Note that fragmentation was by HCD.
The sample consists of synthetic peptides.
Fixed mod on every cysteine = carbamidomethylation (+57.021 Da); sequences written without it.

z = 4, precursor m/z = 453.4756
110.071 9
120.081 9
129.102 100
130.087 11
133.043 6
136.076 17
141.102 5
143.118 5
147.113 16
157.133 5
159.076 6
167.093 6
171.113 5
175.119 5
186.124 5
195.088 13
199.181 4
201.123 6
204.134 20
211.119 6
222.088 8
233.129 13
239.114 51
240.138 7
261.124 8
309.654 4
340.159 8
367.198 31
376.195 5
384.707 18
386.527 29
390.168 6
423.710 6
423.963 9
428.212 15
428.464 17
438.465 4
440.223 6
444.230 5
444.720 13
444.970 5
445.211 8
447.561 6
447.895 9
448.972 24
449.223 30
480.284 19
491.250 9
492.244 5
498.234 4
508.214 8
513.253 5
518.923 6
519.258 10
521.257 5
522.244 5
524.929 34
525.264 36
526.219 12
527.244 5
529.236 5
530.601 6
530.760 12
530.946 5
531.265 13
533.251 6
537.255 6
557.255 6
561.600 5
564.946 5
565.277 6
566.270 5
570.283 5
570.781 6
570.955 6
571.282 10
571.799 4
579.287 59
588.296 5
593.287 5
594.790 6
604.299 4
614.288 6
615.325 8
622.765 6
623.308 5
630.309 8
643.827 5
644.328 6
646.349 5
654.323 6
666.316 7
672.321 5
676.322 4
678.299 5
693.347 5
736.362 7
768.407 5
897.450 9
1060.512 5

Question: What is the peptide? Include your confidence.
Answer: THTGEKPYECKLYGK, 99%

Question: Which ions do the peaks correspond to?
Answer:
* 110.071 = imm(H)
* 129.102 = y1-H2O
* 130.087 = y1-NH3
* 133.043 = imm(C(cam))
* 136.076 = imm(Y)
* 147.113 = y1
* 159.076 = int TG
* 186.124 = y2-H2O
* 204.134 = y2
* 211.119 = a2
* 233.129 = int PY-CO
* 239.114 = b2
* 261.124 = int PY
* 340.159 = b3
* 367.198 = y3
* 376.195 = b7(2+)
* 384.707 = y6(2+)
* 386.527 = y9(3+)
* 390.168 = int PYE
* 428.212 = y14(4+)
* 428.464 = y14(4+)+i
* 440.223 = y7-H2O(2+)
* 448.972 = parent-H2O(4+)
* 449.223 = parent-H2O(4+)+i
* 480.284 = y4
* 491.250 = y12(3+)
* 508.214 = b5-H2O
* 522.244 = b9(2+)
* 524.929 = y13(3+)
* 525.264 = y13(3+)+i
* 530.760 = y8(2+)
* 531.265 = y8(2+)+i
* 565.277 = int CKLY
* 570.283 = y9-H2O(2+)
* 570.781 = y9-H2O(2+)+i
* 579.287 = y9(2+)
* 604.299 = parent(3+)
* 654.323 = b6
* 736.362 = y12(2+)
* 768.407 = y6
* 897.450 = y7
* 1060.512 = y8